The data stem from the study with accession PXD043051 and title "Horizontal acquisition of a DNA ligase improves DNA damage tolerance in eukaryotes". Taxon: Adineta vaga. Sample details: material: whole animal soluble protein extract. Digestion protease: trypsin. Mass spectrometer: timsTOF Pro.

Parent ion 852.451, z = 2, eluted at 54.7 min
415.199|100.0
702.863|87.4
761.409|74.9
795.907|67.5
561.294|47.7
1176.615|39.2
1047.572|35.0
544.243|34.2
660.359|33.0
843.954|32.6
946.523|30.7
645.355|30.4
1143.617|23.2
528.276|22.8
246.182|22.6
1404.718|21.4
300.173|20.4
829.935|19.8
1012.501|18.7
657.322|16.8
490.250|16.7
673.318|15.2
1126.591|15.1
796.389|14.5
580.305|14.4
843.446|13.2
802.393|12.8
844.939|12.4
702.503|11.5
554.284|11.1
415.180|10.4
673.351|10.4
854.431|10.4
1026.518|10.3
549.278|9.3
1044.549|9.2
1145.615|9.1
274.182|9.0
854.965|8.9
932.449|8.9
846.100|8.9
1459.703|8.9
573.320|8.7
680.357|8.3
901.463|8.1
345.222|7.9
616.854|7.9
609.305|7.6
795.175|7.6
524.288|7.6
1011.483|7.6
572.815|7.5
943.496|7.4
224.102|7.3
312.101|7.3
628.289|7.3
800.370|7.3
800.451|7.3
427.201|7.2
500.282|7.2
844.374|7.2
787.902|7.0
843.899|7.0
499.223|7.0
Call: IWDLETK[Carbamidomethyl]TVADEVK
Probability: 0.90
Molecular formula: C76H122N18O26 | Theoretical neutral mass: 1702.8778 Da | Explained intensity: 67% | Cleavages seen: 11 of 13 | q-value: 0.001 | Precursor neutral mass: 1702.887 Da | Order taken from the database: D11-E12, V13-K14
Annotation:
415.199|100.0 (b3+)
702.863|87.4 (y12++)
761.409|74.9 (y7+)
795.907|67.5 (y13++)
561.294|47.7 (y5+)
1176.615|39.2 (y10+)
1047.572|35.0 (y9+)
544.243|34.2 (int. WDLE)
660.359|33.0 (y6+)
843.954|32.6 (n/a)
946.523|30.7 (y8+)
645.355|30.4 (y11++)
1143.617|23.2 (b9+)
528.276|22.8 (b4+)
246.182|22.6 (y2+)
1404.718|21.4 (y12+)
300.173|20.4 (b2+)
829.935|19.8 (n/a)
1012.501|18.7 (n/a)
657.322|16.8 (b5+)
490.250|16.7 (y4+)
673.318|15.2 (n/a)
1126.591|15.1 (b9-NH3+)
796.389|14.5 (n/a)
580.305|14.4 (y10-NH3++)
843.446|13.2 (prec-H2O++)
802.393|12.8 (n/a)
844.939|12.4 (n/a)
702.503|11.5 (n/a)
554.284|11.1 (n/a)
415.180|10.4 (n/a)
673.351|10.4 (n/a)
854.431|10.4 (n/a)
1026.518|10.3 (b8-H2O+)
549.278|9.3 (n/a)
1044.549|9.2 (b8+)
1145.615|9.1 (n/a)
274.182|9.0 (n/a)
854.965|8.9 (n/a)
932.449|8.9 (n/a)
846.100|8.9 (n/a)
1459.703|8.9 (n/a)
573.320|8.7 (n/a)
680.357|8.3 (n/a)
901.463|8.1 (n/a)
345.222|7.9 (n/a)
616.854|7.9 (n/a)
609.305|7.6 (n/a)
795.175|7.6 (n/a)
524.288|7.6 (y9++)
1011.483|7.6 (n/a)
572.815|7.5 (n/a)
943.496|7.4 (b7+)
224.102|7.3 (n/a)
312.101|7.3 (n/a)
628.289|7.3 (n/a)
800.370|7.3 (n/a)
800.451|7.3 (n/a)
427.201|7.2 (n/a)
500.282|7.2 (n/a)
844.374|7.2 (n/a)
787.902|7.0 (n/a)
843.899|7.0 (n/a)
499.223|7.0 (n/a)